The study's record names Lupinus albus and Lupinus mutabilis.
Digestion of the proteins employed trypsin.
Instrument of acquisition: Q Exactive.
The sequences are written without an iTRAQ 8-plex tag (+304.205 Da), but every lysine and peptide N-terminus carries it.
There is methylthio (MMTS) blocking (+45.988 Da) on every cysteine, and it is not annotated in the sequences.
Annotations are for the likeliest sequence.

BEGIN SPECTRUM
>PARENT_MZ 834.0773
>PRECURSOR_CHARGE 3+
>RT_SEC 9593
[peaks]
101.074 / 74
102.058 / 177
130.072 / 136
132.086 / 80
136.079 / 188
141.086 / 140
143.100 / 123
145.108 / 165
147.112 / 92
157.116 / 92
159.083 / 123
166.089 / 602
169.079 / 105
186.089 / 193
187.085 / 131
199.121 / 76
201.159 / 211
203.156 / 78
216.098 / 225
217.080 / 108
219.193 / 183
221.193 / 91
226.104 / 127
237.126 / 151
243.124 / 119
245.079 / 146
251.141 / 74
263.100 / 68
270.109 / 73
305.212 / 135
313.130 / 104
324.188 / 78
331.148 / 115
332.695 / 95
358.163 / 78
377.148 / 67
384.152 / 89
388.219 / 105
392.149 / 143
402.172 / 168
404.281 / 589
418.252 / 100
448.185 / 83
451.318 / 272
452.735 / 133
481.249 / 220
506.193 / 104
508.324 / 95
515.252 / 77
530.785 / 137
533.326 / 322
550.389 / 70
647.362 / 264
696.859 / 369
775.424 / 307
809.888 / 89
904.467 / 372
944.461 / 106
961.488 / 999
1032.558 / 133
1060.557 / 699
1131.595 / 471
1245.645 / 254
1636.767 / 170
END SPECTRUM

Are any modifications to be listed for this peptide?
No modification to report.

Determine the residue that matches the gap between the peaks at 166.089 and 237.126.
A gap of 71.037 fits alanine (A), residue mass 71.037.

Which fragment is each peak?
y1 = 166.089 | internal-AN = 186.089 | internal-NT = 216.098 | internal-TD = 217.080 | y2 = 237.126 | internal-DE = 245.079 | internal-FD = 263.100 | whole tag = 305.212 | internal-DEI = 358.163 | internal-NFD = 377.148 | b1 = 404.281 | internal-ANFD = 448.185 | b2 = 533.326 | b3 = 647.362 | b4 = 775.424 | b5 = 904.467 | b6-17 = 944.461 | b6 = 961.488 | a7 = 1032.558 | b7 = 1060.557 | b8 = 1131.595 | b9 = 1245.645 | b12 = 1636.767

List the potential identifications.
* VENQEGVANFDEILANTDAF: 0.99

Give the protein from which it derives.
Pyruvate kinase (Lalb_Chr05g0219861, A0A6A5MG52, Lupinus albus), residues 239 to 258 (other genes whose proteins hold it: 4).